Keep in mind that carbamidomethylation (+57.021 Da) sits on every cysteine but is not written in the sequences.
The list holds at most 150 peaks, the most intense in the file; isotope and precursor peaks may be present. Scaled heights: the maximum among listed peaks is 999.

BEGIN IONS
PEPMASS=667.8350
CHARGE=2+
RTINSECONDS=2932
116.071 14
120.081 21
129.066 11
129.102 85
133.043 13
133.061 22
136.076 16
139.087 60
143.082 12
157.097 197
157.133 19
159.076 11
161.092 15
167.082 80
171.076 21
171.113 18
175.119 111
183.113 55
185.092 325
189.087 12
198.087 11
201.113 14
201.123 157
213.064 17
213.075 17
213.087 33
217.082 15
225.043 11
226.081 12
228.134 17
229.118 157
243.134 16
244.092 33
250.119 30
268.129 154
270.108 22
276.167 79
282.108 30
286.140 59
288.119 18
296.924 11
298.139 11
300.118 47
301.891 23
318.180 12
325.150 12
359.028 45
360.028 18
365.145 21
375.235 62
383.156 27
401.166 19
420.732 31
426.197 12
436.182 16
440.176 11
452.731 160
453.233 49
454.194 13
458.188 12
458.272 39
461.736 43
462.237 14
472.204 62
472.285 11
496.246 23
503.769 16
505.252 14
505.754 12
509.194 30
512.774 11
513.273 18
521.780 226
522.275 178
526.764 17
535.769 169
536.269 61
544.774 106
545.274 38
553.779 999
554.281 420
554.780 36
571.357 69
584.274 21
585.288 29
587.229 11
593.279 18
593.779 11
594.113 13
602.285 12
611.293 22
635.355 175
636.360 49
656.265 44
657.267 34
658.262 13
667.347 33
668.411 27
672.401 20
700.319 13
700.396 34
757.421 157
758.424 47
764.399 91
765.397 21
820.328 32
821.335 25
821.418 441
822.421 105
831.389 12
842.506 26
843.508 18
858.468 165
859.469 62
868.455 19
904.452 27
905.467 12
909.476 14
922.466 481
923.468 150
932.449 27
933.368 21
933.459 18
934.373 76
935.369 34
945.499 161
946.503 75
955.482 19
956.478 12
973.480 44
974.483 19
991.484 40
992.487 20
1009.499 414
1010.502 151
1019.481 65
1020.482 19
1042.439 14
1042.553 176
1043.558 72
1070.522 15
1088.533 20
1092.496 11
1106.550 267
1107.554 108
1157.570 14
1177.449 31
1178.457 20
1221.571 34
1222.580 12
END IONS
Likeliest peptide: IN[+0.9840]PSTGEIM[+15.9949]VTR (confidence 99%)
Chemical formula: C55H95N15O21S
Error: +0.5 ppm
Order not fixed by the main ion series: none
Fragment matches: 175.119 (y1 +R), 276.167 (y2 +T), 375.235 (y3 +V), 522.275 (y4 +M[+15.9949]), 635.355 (y5 +I), 764.399 (y6 +E), 821.418 (y7 +G), 922.466 (y8 +T), 461.736 (y8^2+), 1009.499 (y9 +S), 505.252 (y9^2+), 1106.550 (y10 +P), 553.779 (y10^2+), 1221.571 (y11 +N[+0.9840]), 611.293 (y11^2+), 229.118 (b2 +IN[+0.9840]), 700.319 (b7), 458.272 (y4-CH4SO), 571.357 (y5-CH4SO), 700.396 (y6-CH4SO), 757.421 (y7-CH4SO), 858.468 (y8-CH4SO), 904.452 (y8-H2O), 452.731 (y8-H2O^2+), 945.499 (y9-CH4SO), 991.484 (y9-H2O), 1042.553 (y10-CH4SO), 1088.533 (y10-H2O), 521.780 (y10-CH4SO^2+), 544.774 (y10-H2O^2+), 602.285 (y11-H2O^2+), 496.246 (b5-H2O), 201.123 (a2), 157.097 (int. PS-CO), 159.076 (int. TG), 161.092 (int. ST-CO), 167.082 (int. PS-H2O), 171.076 (int. ST-H2O), 185.092 (int. PS), 189.087 (int. ST), 213.087 (int. N[+0.9840]P), 243.134 (int. EI), 268.129 (int. PST-H2O), 270.108 (int. TGE-H2O), 282.108 (int. N[+0.9840]PS-H2O), 286.140 (int. PST), 288.119 (int. TGE), 300.118 (int. N[+0.9840]PS), 401.166 (int. N[+0.9840]PST), 472.204 (int. PSTGE), 585.288 (int. PSTGEI), 453.233 (y8-H2O^2+ 13C), 462.237 (y8^2+ 13C), 505.754 (y9^2+ 13C), 545.274 (y10-H2O^2+ 13C), 554.281 (y10^2+ 13C), 554.780 (y10^2+ 13C2), 636.360 (y5 13C), 758.424 (y7-CH4SO 13C), 765.397 (y6 13C), 822.421 (y7 13C), 859.469 (y8-CH4SO 13C), 923.468 (y8 13C), 946.503 (y9-CH4SO 13C), 992.487 (y9-H2O 13C), 1010.502 (y9 13C), 1043.558 (y10-CH4SO 13C), 1107.554 (y10 13C), 1222.580 (y11 13C)

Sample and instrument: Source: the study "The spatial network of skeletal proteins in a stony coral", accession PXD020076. The sample derives from Stylophora pistillata. Recorded for this sample: material: skeleton (cleaned skeletal powder); treatment: BS3 cross-linking; extract: EDTA-insoluble skeletal organic matrix. The peptides result from digestion with trypsin. The measurements were made on Q Exactive HF.